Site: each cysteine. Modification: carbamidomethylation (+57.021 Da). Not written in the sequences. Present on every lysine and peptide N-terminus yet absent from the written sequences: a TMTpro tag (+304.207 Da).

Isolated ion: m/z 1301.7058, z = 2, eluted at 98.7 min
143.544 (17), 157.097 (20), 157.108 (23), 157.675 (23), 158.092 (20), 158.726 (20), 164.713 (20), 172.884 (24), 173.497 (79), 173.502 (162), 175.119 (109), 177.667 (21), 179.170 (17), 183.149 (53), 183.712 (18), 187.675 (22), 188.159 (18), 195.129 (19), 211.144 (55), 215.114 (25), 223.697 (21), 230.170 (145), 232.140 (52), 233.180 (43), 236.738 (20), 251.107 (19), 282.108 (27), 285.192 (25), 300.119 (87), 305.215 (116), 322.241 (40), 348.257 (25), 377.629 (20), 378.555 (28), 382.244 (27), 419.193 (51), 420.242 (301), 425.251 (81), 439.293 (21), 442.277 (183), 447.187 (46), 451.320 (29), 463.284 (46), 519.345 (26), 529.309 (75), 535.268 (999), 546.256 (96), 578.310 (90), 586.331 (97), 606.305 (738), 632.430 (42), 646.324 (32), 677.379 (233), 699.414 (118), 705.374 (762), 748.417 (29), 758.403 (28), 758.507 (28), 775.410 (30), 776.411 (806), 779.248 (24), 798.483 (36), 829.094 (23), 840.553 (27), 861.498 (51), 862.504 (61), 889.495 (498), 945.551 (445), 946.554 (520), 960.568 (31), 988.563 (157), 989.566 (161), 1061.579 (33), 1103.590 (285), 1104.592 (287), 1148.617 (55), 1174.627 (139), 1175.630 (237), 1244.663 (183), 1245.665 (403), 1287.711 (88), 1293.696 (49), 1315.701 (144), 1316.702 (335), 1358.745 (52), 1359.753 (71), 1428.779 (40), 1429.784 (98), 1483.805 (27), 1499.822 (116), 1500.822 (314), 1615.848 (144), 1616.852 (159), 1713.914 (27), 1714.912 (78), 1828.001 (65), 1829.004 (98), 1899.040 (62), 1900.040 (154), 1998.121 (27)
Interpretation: DDAVALVDAIAPSDFVLGSPIGR (99%)
Mods: only the fixed ones
Elemental formula: C110[13C]7H189N27[15N]2O37
Monoisotopic mass: 2601.3975 Da
Error: -0.2 ppm
Intensity explained: 70%
Bonds covered: 19 of 22
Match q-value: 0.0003
Protein: Peroxisomal acyl-coenzyme A oxidase 3 (Acox3, Q63448)
Location: 635-657
Organism: Rattus norvegicus
Peak assignments: {"175.119": "y1", "232.140": "y2", "442.277": "y4", "529.309": "y5", "586.331": "y6", "699.414": "y7", "798.483": "y8", "945.551": "y9", "1244.663": "y12", "1315.701": "y13", "1428.779": "y14", "1499.822": "y15", "1713.914": "y17", "420.242": "b1", "535.268": "b2", "606.305": "b3", "705.374": "b4", "776.411": "b5", "889.495": "b6", "988.563": "b7", "1103.590": "b8", "1174.627": "b9", "1287.711": "b10", "1358.745": "b11", "157.108": "y1-H2O", "158.092": "y1-NH3", "215.114": "y2-NH3", "425.251": "y4-NH3", "758.403": "b5-H2O", "578.310": "a3", "677.379": "a4", "748.417": "a5", "861.498": "a6", "960.568": "a7", "183.149": "internal-PI-CO", "211.144": "internal-PI", "282.108": "internal-PSD-H2O", "300.119": "internal-PSD", "447.187": "internal-PSDF", "546.256": "internal-PSDFV", "305.215": "whole tag", "946.554": "y9 iso1", "989.566": "b7 iso1", "1104.592": "b8 iso1", "1359.753": "b11 iso1"}

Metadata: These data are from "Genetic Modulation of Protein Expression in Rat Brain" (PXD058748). The sample was prepared from Rattus norvegicus. Sample conditions: material: whole brain. The digestion used trypsin. Mass spectrometer: Orbitrap Fusion. Fragmentation method: HCD.